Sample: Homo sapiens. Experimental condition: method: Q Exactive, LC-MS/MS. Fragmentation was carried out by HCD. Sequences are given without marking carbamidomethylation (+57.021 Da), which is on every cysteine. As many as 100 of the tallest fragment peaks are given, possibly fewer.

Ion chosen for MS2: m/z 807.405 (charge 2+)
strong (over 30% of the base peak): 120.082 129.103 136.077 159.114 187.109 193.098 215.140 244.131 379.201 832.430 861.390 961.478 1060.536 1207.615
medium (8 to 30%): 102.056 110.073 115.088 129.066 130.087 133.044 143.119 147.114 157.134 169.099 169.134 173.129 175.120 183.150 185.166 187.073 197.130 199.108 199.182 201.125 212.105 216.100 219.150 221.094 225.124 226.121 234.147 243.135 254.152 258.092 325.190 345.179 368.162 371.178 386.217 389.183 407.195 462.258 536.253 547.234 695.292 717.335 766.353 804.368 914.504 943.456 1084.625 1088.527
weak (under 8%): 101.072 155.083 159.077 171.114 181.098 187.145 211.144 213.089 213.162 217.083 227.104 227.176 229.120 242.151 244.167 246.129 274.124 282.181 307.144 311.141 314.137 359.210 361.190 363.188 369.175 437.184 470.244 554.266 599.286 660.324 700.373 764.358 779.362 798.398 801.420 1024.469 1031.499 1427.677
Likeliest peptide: SVGYFVEPCIVESK
Assignment confidence: firm
Elemental formula: C73H112N16O23S; Calculated mass: 1612.7807 Da; Organism: Homo sapiens
Peak labels: 832.43 [y7], 120.08 [imm F], 159.11 [a2], 136.08 [imm Y], 187.11 [b2], 244.13 [b3], 1060.54 [y9], 961.48 [y8], 129.10 [y1-H2O], 1207.62 [y10], 193.10 [int(GY-CO)], 379.20 [a4], 133.04 [imm C(cam)], 147.11 [y1], 943.46 [y8-H2O], 201.13 [int(VE-CO)], 102.06 [imm E], 371.18 [int(PCI)], 368.16 [int(GYF)], 462.26 [y4], 345.18 [y3-H2O], 258.09 [int(PC)], 234.15 [y2], 536.25 [b5-H2O], 130.09 [y1-NH3], 389.18 [b4-H2O], 226.12 [b3-H2O], 199.11 [int(EP-CO)], 407.20 [b4], 185.17 [int(IV-CO)], 169.10 [b2-H2O], 221.09 [int(GY)], 554.27 [b5], 363.19 [y3], 217.08 [int(ES)], 798.40 [precursor-H2O^2], 229.12 [int(VE)], 599.29 [int(PCIVE)], 311.14 [int(YF)], 246.13 [int(CI-CO)], 1427.68 [y12], 227.10 [int(EP)], 213.16 [int(IV)], 274.12 [int(CI)], 470.24 [int(PCIV)], 764.36 [b7-H2O]